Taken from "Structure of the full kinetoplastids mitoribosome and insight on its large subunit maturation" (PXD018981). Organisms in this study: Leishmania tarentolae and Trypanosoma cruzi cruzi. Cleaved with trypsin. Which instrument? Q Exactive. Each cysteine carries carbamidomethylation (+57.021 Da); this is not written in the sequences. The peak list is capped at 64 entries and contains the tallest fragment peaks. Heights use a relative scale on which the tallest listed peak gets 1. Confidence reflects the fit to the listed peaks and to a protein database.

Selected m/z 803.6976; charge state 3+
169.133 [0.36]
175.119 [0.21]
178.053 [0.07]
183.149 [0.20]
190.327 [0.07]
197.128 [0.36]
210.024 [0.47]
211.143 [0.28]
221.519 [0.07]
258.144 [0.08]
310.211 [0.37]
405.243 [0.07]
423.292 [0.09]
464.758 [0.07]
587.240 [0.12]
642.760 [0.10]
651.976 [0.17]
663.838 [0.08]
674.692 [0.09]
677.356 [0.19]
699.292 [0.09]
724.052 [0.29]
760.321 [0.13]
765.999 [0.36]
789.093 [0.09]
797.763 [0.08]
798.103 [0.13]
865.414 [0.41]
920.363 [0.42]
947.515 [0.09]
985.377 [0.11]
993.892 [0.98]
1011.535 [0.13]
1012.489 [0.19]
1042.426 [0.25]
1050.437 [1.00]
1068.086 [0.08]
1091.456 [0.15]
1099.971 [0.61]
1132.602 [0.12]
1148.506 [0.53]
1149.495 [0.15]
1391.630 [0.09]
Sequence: IPVIFCCENNQFGMGTSKER, carrying a sodium ion in place of a proton (+21.982 Da) at an undetermined site (confidence 90%)
What each peak is:
175.119: y1
677.356: y6
865.414: y8
1012.489: y9
760.321: y13^2
920.363: y15^2
993.892: y16^2
1050.437: y17^2
1099.971: y18^2
1148.506: y19^2
765.999: y19^3
211.143: b2
310.211: b3
423.292: b4
985.377: y16-NH3^2
1091.456: y18-NH3^2
183.149: a2
169.133: internal PV-CO
197.128: internal PV
258.144: internal KE